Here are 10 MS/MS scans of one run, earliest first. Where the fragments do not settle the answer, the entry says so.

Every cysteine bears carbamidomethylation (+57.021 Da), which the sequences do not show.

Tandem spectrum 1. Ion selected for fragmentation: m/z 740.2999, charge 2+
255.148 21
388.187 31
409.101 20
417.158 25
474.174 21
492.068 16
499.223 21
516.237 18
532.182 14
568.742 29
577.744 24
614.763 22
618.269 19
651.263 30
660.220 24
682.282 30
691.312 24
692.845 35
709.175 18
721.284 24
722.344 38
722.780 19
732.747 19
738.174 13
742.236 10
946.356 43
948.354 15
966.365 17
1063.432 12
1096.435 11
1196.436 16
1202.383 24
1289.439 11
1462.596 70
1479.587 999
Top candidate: DETAVQDY[Phospho]HGHK - 0.90
Bond coverage: 5 of 11
From protein: Prolyl endopeptidase (PREP, P48147)
Protein's organism: Homo sapiens
Measured neutral mass: 1478.585 Da
Residues whose order the peaks leave open: D1-E2, T3-A4, Q6-D7, Y8-G10, H11-K12
Matched peaks:
  721.28 y5
  1063.43 y8
  618.27 y10++
  417.16 b4
  516.24 b5
  1196.44 b10
  946.36 y7-H2O
  474.17 y7-NH3++
  691.31 precursor-H3PO4++

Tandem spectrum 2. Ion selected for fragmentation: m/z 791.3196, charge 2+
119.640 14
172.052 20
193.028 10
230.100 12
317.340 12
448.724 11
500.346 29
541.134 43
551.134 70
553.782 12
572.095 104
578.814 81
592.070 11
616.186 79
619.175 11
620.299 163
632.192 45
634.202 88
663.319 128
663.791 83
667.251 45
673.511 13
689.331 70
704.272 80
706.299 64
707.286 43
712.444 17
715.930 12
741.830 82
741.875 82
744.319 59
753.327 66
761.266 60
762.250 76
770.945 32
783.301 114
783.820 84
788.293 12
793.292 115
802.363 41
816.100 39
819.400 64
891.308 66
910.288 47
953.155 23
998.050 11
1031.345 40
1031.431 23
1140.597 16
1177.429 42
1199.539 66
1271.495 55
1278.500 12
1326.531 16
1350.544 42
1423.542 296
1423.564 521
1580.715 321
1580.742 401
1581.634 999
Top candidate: MTASY[Phospho]EQASQETR - 0.85 or MTAS[Phospho]YEQASQETR - 0.05
The site of the modification is ambiguous.
Bond coverage: 6 of 12
From protein: Retroelement silencing factor 1 (RESF1, Q9HCM1)
Protein's organism: Homo sapiens
Measured neutral mass: 1580.625 Da
Residues whose order the peaks leave open: M1-A3, S4-Y5, S9-Q10, E11-R13
Matched peaks, taking the likeliest candidate:
  620.30 y5
  819.40 y7
  1278.50 y10
  634.20 b5
  891.31 b7
  1177.43 b10
  802.36 y7-NH3
  616.19 b5-H2O
  1031.35 b9-H2O
  1581.63 precursor

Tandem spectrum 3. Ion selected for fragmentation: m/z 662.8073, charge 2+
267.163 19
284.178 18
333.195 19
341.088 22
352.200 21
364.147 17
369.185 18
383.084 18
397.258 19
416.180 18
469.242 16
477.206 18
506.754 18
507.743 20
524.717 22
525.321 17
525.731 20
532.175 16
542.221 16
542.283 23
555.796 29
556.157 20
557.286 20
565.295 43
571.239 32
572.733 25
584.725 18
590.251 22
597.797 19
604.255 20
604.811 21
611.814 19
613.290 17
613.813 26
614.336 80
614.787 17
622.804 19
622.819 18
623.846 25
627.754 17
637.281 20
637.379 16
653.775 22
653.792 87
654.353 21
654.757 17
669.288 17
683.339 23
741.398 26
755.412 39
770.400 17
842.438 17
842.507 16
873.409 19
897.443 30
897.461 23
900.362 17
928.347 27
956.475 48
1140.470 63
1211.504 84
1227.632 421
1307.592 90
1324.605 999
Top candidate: LAY[Phospho]NEEQIHK - 0.90
Bond coverage: 6 of 9
From protein: Serine/threonine-protein kinase TBK1 (TBK1, Q9UHD2)
Protein's organism: Homo sapiens
Measured neutral mass: 1323.600 Da
Residues whose order the peaks leave open: N4-E5, I8-K10
Matched peaks:
  397.26 y3
  525.32 y4
  654.35 y5
  897.44 y7
  1140.47 y8
  1211.50 y9
  928.35 b7
  613.81 precursor-H3PO4++
  653.79 precursor-H2O++

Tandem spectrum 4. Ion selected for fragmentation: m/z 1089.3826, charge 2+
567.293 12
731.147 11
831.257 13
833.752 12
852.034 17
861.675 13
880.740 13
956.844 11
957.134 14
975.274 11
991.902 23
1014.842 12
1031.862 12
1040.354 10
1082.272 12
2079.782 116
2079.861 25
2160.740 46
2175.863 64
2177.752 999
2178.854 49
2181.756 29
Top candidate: YAKES[Phospho]LKEEDES[Phospho]DDDNM - 0.30 or Y[Phospho]AKES[Phospho]LKEEDESDDDNM - 0.15 or Y[Phospho]AKESLKEEDES[Phospho]DDDNM - 0.10
The site of the modification is ambiguous.
Measured neutral mass: 2176.751 Da
Matched peaks, taking the likeliest candidate:
  1014.84 b16++
  2177.75 precursor

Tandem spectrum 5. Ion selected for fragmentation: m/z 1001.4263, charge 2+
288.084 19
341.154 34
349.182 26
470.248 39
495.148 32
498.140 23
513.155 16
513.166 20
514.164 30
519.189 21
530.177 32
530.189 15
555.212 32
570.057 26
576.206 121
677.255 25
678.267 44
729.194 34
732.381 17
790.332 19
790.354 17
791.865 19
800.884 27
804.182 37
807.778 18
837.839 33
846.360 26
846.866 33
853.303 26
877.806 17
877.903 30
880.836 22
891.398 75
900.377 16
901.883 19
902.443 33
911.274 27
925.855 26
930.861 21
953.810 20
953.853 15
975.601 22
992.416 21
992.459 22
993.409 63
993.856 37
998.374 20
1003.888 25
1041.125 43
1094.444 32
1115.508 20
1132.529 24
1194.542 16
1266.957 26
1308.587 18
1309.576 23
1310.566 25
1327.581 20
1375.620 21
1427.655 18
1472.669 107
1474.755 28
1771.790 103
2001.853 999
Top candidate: DDGNQPQDQITITGY[Phospho]EK - 0.99
Bond coverage: 11 of 16
From protein: Vigilin (HDLBP, Q00341)
Protein's organism: Homo sapiens
Measured neutral mass: 2000.838 Da
Residues whose order the peaks leave open: N4-Q5, Q7-D8, Y15-K17
Matched peaks:
  519.19 y3
  576.21 y4
  677.26 y5
  790.33 y6
  891.40 y7
  1132.53 y9
  1375.62 y11
  1472.67 y12
  1771.79 y15
  288.08 b3
  530.19 b5
  998.37 b9
  1115.51 y9-NH3
  791.87 y13-H2O++
  877.90 y15-NH3++
  513.16 b5-NH3
  853.30 b8-NH3
  1094.44 b10-NH3
  1308.59 b12-NH3
  992.42 precursor-H2O++
  2001.85 precursor

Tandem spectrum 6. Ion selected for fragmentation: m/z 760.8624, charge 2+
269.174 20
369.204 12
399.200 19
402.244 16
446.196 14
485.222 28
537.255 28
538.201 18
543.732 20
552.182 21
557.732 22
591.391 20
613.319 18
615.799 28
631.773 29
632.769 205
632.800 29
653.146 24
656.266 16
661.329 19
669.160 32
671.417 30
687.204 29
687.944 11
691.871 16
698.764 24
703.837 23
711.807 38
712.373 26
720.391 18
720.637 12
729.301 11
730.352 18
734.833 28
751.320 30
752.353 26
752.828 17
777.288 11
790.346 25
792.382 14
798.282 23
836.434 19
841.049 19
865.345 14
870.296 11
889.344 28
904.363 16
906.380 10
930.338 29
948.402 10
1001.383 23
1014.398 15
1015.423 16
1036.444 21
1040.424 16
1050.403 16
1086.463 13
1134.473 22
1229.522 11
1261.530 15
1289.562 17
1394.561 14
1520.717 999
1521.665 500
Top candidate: NSY[Phospho]VRDDAIFIK - 0.85
Bond coverage: 5 of 11
From protein: TNF receptor-associated factor 2 (TRAF2, Q12933)
Protein's organism: Homo sapiens
Measured neutral mass: 1519.710 Da
Residues whose order the peaks leave open: S2-D7, I11-K12
Matched peaks:
  591.39 y5
  703.84 y11++
  930.34 b7
  1001.38 b8
  557.73 b9++
  1261.53 b10
  798.28 b6-NH3
  752.35 precursor-NH3++
  1520.72 precursor

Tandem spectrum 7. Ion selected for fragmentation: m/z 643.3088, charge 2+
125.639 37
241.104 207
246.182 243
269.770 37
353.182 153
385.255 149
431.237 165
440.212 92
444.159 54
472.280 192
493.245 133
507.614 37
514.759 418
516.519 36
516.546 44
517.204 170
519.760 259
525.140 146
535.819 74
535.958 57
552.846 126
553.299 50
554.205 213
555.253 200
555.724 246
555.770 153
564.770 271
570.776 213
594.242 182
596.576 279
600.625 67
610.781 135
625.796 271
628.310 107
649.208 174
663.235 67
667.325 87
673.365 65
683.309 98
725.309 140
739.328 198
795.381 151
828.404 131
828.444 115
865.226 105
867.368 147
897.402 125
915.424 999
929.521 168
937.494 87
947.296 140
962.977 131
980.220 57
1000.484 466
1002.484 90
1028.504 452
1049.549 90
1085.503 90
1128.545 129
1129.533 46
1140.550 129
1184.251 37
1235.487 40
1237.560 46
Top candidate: EQISLY[Phospho]PEVK - 0.99
Bond coverage: 5 of 9
From protein: NADH dehydrogenase [ubiquinone] 1 alpha subcomplex assembly factor 4 (NDUFAF4, Q9P032)
Protein's organism: Homo sapiens
Measured neutral mass: 1284.603 Da
Residues whose order the peaks leave open: E1-Q2, L5-Y6, P7-E8, V9-K10
Matched peaks:
  246.18 y2
  472.28 y4
  828.40 y6
  915.42 y7
  1028.50 y8
  514.76 y8++
  897.40 y7-H2O
  353.18 b3-H2O
  440.21 b4-H2O
  553.30 b5-H2O

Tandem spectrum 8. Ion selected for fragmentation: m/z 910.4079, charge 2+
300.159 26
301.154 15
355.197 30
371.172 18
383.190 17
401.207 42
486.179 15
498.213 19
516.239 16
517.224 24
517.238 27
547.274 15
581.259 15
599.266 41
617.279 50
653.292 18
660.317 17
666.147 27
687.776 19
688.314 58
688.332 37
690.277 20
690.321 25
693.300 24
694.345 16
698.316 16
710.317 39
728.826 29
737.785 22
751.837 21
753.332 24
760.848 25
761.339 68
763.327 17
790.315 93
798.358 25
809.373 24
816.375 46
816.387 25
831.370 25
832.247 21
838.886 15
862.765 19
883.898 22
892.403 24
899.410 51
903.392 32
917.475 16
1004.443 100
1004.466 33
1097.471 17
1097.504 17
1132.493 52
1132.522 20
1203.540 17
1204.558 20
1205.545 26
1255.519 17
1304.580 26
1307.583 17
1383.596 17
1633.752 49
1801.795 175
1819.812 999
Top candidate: EGITDTAQTIY[Phospho]ETAAR - 0.99
Bond coverage: 10 of 15
From protein: Autophagy-related protein 2 homolog B (ATG2B, Q96BY7)
Protein's organism: Homo sapiens
Measured neutral mass: 1818.801 Da
Residues whose order the peaks leave open: E1-G2, E12-R16
Matched peaks:
  547.27 y5
  790.32 y6
  903.39 y7
  1004.44 y8
  1132.49 y9
  1203.54 y10
  1304.58 y11
  710.32 y12++
  760.85 y13++
  1633.75 y14
  300.16 b3
  401.21 b4
  516.24 b5
  617.28 b6
  688.31 b7
  816.38 b8
  751.84 y13-H2O++
  383.19 b4-H2O
  498.21 b5-H2O
  599.27 b6-H2O
  798.36 b8-H2O
  899.41 b9-H2O
  1255.52 b11-H2O
  660.32 a7
  1819.81 precursor

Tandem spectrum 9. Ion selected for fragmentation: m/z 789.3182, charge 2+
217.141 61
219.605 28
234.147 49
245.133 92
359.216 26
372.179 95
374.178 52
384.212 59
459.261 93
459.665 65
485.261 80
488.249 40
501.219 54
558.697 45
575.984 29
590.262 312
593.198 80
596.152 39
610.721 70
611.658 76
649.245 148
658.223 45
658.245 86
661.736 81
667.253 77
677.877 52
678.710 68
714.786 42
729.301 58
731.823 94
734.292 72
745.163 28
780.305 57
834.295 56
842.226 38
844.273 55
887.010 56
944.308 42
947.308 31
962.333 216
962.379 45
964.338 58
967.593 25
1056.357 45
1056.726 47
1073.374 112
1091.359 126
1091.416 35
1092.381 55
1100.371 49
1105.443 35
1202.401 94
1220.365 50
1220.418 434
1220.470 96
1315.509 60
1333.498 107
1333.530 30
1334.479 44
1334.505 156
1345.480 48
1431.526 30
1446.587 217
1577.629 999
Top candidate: MLLEEEY[Phospho]Y[Phospho]LSK - 0.99
Bond coverage: 8 of 10
From protein: Deubiquitinase MYSM1 (MYSM1, Q5VVJ2)
Protein's organism: Homo sapiens
Measured neutral mass: 1576.622 Da
Residues whose order the peaks leave open: E6-Y7, Y8-L9
Matched peaks:
  234.15 y2
  590.26 y4
  962.33 y6
  1091.36 y7
  1220.42 y8
  610.72 y8++
  1333.50 y9
  667.25 y9++
  1446.59 y10
  245.13 b2
  1431.53 b10
  944.31 y6-H2O
  1073.37 y7-H2O
  1202.40 y8-H2O
  1315.51 y9-H2O
  658.25 y9-H2O++
  714.79 y10-H2O++
  217.14 a2
  780.31 precursor-H2O++
  1577.63 precursor
  372.18 internal-LEE
  485.26 internal-LLEE
  501.22 internal-LEEE
  1334.51 y9 isotope

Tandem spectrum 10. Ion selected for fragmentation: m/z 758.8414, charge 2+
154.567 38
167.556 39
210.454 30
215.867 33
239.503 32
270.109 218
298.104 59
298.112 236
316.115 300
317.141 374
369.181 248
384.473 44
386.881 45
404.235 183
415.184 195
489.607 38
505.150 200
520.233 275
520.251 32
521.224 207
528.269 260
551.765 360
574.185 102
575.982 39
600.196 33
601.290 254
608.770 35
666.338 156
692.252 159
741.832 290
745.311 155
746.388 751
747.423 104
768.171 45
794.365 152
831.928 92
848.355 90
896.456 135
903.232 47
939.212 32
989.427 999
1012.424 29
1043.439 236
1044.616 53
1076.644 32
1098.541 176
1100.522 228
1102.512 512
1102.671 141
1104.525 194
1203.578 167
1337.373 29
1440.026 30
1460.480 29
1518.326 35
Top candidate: EGEVLY[Phospho]IIEEDK - 0.90
Bond coverage: 3 of 11
From protein: Formin-binding protein 1-like (FNBP1L, Q5T0N5)
Protein's organism: Homo sapiens
Measured neutral mass: 1515.668 Da
Residues whose order the peaks leave open: E1-E3, Y6-K12
Matched peaks:
  989.43 y7
  1102.51 y8
  551.77 y8++
  601.29 y9++
  316.12 b3
  415.18 b4
  528.27 b5
  298.10 b3-H2O

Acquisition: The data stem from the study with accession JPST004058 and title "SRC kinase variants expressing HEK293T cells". The sample derives from Homo sapiens. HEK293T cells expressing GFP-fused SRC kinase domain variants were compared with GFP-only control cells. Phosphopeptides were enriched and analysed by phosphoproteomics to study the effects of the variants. The sample: strain: HEK293T; material: cell lysate; extract: TiO2 phosphopeptide enrichment. Protease: trypsin.